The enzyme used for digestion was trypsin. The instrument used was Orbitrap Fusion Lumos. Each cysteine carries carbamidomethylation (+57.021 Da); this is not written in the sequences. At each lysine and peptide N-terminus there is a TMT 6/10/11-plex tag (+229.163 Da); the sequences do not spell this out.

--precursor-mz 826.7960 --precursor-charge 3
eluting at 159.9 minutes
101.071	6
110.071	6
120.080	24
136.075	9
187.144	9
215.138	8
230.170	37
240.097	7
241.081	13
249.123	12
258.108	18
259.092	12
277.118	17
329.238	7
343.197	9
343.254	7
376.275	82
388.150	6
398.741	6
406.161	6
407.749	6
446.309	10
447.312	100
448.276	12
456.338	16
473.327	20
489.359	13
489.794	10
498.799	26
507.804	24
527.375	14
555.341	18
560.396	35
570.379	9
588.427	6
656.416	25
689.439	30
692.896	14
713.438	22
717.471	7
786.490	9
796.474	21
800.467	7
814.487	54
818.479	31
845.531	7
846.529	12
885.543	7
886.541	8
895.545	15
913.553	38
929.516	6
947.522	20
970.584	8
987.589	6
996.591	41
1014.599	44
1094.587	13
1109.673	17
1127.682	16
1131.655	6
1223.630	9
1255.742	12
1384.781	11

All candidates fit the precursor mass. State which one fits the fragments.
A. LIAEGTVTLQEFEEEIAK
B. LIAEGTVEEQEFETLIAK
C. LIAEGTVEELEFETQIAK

A: LIAEGTVTLQEFEEEIAK.

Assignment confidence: 99%
Peak labels:
101.071 immonium Q
120.080 immonium F
187.144 int(TL-28)
215.138 int(TL)
230.170 whole tag
240.097 int(QE-18)
241.081 int(EE-18)
249.123 int(EF-28)
258.108 int(QE)
259.092 int(EE)
277.118 int(EF)
343.197 int(TLQ)
343.254 b1
376.275 y1
388.150 int(EFE-18)
406.161 int(EFE)
447.312 y2
456.338 b2
527.375 b3
560.396 y3
656.416 b4
689.439 y4
713.438 b5
786.490 a6
796.474 b6-18
800.467 y5-18
814.487 b6
818.479 y5
895.545 b7-18
913.553 b7
929.516 y6-18
947.522 y6
996.591 b8-18
1014.599 b8
1094.587 y7
1109.673 b9-18
1127.682 b9
1223.630 y8
1255.742 b10
1384.781 b11